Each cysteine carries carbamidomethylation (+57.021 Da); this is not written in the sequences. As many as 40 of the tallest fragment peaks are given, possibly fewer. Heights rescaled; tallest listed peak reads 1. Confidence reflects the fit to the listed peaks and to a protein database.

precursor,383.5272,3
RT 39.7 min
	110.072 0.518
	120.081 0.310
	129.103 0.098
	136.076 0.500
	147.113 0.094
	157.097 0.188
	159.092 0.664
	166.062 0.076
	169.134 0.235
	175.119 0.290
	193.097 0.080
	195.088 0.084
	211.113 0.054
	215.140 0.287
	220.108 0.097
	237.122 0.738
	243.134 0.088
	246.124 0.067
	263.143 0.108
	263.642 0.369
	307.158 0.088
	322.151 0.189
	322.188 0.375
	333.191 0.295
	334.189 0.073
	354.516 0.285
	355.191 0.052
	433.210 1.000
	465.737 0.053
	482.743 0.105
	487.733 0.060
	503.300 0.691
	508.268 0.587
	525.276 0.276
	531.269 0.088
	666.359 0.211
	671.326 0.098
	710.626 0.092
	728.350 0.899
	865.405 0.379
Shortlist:
1. SPVHGYWFR 99%
Calculated mass: 1147.5563 Da | Mass error: +3.0 ppm | Cleavages seen: 8 of 8 | Source protein: Myeloid cell surface antigen CD33 (CD33, P20138) | Neutral mass: 1147.560 Da
Assigned peaks:
	110.072 0.518 "imm(H)"
	120.081 0.310 "imm(F)"
	129.103 0.098 "none"
	136.076 0.500 "imm(Y)"
	147.113 0.094 "none"
	157.097 0.188 "a2"
	159.092 0.664 "imm(W)"
	166.062 0.076 "none"
	169.134 0.235 "none"
	175.119 0.290 "y1"
	193.097 0.080 "none"
	195.088 0.084 "int(HG)"
	211.113 0.054 "b4++"
	215.140 0.287 "none"
	220.108 0.097 "none"
	237.122 0.738 "none"
	243.134 0.088 "none"
	246.124 0.067 "y3-NH3++"
	263.143 0.108 "none"
	263.642 0.369 "none"
	307.158 0.088 "none"
	322.151 0.189 "none"
	322.188 0.375 "y2"
	333.191 0.295 "none"
	334.189 0.073 "int(PVH)"
	354.516 0.285 "y8+++"
	355.191 0.052 "none"
	433.210 1.000 "y6++"
	465.737 0.053 "none"
	482.743 0.105 "y7++"
	487.733 0.060 "b8++"
	503.300 0.691 "none"
	508.268 0.587 "y3"
	525.276 0.276 "none"
	531.269 0.088 "y8++"
	666.359 0.211 "none"
	671.326 0.098 "y4"
	710.626 0.092 "none"
	728.350 0.899 "y5"
	865.405 0.379 "y6"

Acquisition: Species: Homo sapiens. Fragmentation | HCD.